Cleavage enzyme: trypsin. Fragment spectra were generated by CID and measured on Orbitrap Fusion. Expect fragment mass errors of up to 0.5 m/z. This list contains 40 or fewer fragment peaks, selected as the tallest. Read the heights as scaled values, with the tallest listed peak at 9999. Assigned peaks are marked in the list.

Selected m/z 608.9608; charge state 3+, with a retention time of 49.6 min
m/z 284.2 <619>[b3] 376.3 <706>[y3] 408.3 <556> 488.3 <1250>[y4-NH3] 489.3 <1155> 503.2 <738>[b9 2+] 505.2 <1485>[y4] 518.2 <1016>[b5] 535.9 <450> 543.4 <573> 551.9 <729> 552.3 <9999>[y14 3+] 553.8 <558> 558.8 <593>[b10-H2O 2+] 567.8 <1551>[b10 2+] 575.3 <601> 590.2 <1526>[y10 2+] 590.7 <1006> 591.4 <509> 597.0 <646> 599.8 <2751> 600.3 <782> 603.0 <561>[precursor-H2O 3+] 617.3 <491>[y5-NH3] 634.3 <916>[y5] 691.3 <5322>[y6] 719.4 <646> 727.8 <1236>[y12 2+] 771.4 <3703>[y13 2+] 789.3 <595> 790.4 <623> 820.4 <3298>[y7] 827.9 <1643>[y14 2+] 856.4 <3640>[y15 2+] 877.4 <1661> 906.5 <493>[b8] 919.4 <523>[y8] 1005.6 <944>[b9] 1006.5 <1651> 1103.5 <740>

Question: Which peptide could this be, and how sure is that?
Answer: IGLSM[Oxidation]KPYVEGEENSR (0.99)